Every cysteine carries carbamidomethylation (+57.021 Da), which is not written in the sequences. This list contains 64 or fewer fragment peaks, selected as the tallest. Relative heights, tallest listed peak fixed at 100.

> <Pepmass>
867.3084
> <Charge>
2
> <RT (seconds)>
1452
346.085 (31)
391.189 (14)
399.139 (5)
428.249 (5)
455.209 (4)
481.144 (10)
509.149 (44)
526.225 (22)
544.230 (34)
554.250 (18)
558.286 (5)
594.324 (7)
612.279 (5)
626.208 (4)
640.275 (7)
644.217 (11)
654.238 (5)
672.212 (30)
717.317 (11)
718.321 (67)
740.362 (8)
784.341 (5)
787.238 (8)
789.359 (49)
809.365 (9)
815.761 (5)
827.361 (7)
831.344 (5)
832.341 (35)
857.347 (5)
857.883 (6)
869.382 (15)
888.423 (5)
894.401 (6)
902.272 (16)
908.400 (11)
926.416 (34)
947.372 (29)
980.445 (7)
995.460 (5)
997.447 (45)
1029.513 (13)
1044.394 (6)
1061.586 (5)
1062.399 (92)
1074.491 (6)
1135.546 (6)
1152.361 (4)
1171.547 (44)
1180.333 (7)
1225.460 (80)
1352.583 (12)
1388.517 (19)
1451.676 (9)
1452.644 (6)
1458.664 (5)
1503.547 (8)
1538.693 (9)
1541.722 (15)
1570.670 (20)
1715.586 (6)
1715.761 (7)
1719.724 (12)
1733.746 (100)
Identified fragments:
* 391.189 = y3
* 554.250 = y4
* 717.317 = y5
* 832.341 = y6
* 947.372 = y7
* 1062.399 = y8
* 1225.460 = y9
* 1388.517 = y10
* 1503.547 = y11
* 346.085 = b3
* 509.149 = b4
* 672.212 = b5
* 787.238 = b6
* 902.272 = b7
* 1044.394 = y8-H2O
* 644.217 = a5
Proposed peptide: DDDYYDDDYYSER
Estimated probability: 99%
Chemical formula: C74H92N16O33; Mass error: +0.6 ppm; Matched intensity: 39%; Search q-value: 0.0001; Organism: Periconia digitata; Stretches of unproven order: S11-R13

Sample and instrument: Sample organism: Periconia digitata. The protein sample was treated with trypsin for digestion. Spectra were acquired on timsTOF Pro.